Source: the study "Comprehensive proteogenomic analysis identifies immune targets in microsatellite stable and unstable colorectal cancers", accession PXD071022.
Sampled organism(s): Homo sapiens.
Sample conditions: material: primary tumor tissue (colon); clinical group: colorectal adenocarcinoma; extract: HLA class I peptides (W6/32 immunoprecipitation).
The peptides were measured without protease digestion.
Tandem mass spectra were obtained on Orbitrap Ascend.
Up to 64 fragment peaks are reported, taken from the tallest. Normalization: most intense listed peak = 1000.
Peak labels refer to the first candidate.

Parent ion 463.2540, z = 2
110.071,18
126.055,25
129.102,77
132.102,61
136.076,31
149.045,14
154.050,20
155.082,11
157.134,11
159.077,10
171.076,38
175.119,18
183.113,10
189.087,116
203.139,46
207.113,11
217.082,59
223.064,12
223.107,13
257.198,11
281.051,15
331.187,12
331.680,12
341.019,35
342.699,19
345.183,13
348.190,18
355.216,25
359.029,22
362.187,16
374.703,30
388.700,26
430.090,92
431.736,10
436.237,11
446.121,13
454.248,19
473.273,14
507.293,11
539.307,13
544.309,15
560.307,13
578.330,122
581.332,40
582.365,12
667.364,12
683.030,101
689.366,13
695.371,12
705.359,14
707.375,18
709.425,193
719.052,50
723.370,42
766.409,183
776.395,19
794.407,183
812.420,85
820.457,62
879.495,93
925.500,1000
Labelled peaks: [(132.102, "y1"), (203.139, "y2"), (581.332, "y5"), (709.425, "y6"), (355.216, "y6(2+)"), (217.082, "b2"), (473.273, "b4"), (560.307, "b5"), (723.370, "b6"), (362.187, "b6(2+)"), (794.407, "b7"), (348.190, "y3-H2O"), (820.457, "y7-H2O"), (705.359, "b6-H2O"), (776.395, "b7-H2O"), (388.700, "b7-H2O(2+)"), (189.087, "a2"), (695.371, "a6"), (766.409, "a7"), (454.248, "prec-H2O(2+)"), (925.500, "prec"), (507.293, "internal-KKSY"), (136.076, "imm. Y")]
ID: SEKKSYAL (secure, 99%)
Modified residues: none; Molecular formula: C41H68N10O14; Calculated mass: 924.4916 Da; Error: +1.9 ppm; Bonds covered: 6 of 7; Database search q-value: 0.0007; Taxon: Homo sapiens; Observed mass: 924.493 Da; Order not shown by the fragments: S1-E2